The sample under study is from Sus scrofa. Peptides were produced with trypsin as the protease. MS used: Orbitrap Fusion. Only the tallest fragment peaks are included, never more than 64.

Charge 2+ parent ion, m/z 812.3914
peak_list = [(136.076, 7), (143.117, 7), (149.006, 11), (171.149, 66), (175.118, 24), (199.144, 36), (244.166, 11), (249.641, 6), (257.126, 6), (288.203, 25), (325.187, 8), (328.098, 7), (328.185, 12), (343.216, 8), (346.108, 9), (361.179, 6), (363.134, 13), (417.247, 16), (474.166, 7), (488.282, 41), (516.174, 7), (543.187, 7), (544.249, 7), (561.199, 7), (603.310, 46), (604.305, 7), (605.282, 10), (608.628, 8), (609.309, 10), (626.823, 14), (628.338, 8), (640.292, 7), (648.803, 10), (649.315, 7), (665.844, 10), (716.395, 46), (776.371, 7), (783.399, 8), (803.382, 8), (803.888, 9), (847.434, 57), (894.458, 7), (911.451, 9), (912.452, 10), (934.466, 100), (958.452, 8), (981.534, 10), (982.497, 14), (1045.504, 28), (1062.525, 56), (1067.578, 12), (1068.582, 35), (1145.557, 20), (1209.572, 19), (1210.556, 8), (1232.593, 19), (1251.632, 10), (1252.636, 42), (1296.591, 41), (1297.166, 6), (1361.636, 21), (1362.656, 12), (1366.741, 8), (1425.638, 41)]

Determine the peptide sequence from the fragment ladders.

For precursor m/z 812.3914 and charge 2+: neutral mass 1622.768 Da.

The y ions, taken from the C-terminus, build up from water plus a proton (19.018):
y1 175.118: +156.100 = R
y2 288.203: +113.085 = L/I
y3 417.247: +129.044 = E
y4 488.282: +71.035 = A
y5 603.310: +115.028 = D
y6 716.395: +113.085 = L/I
y7 847.434: +131.039 = M
y8 934.466: +87.032 = S
y9 1062.525: +128.059 = Q
y11 1296.591: +234.066 = a gap consistent with M(+15.99) + S
y12 1425.638: +129.047 = E
Mass difference, last y ion to MH+: 198.14 = possibly V + V

b ladder from the N-terminus, baseline proton = 1.007:
b2 199.144: +198.137 = possibly V + V
b3 328.185: +129.041 = E

Together the steps give <198.137>E<234.066>QSMLDAELR, with each open stretch written as its mass. L stands for leucine or isoleucine, which have the same mass.

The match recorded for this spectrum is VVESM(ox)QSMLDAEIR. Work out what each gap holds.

The gap of 198.137 is VV, calculated 198.137.
The gap of 234.066 is SM(ox), calculated 234.067.
The whole peptide comes to 1622.764 Da, against 1622.768 measured.

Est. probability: 99%
Identified fragments: 171.149: a2, 175.118: y1, 199.144: b2, 288.203: y2, 328.185: b3, 363.134: internal-SM(ox)Q, 417.247: y3, 488.282: y4, 544.249: b5-H2O, 603.310: y5, 605.282: y10^2+, 640.292: y11-NH3^2+, 648.803: y11^2+, 716.395: y6, 803.382: precursor-H2O^2+, 803.888: precursor-H2O^2+ isotope, 847.434: y7, 934.466: y8, 1045.504: y9-NH3, 1062.525: y9, 1145.557: y10-CH4SO, 1232.593: y11-CH4SO, 1296.591: y11, 1361.636: y12-CH4SO, 1425.638: y12